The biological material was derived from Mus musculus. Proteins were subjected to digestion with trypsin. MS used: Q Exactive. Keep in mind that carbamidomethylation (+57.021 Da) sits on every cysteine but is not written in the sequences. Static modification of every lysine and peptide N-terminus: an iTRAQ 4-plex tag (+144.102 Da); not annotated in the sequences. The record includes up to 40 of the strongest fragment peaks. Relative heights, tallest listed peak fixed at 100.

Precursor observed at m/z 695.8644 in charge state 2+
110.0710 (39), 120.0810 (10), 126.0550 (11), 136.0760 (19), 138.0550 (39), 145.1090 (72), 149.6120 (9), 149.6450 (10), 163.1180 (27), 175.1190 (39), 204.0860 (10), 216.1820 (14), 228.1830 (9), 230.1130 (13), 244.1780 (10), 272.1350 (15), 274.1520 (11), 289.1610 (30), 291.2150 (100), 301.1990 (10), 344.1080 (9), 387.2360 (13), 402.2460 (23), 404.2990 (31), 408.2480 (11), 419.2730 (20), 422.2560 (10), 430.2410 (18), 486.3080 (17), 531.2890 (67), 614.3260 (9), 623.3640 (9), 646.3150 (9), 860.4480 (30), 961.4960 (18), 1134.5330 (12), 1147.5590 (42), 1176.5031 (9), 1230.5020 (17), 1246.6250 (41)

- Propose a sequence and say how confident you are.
  - VGETTIDLENR [confident, 99%]

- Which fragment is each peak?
  145.1090 (whole tag), 175.1190 (y1), 216.1820 (a1), 244.1780 (b1), 272.1350 (y2-NH3), 289.1610 (y2), 301.1990 (b2), 402.2460 (a3), 430.2410 (b3), 531.2890 (b4), 614.3260 (b5-H2O), 646.3150 (y5), 860.4480 (b7), 961.4960 (y8), 1147.5590 (y10)

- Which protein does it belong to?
  Myoferlin (Myof, Q69ZN7), residues 1621 to 1631.

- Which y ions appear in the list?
  y1, y2, y5, y8 and y10.

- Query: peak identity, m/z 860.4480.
  For m/z 860.4480, the assignment is b7: the first 7 residues (VGETTID), charge 1+.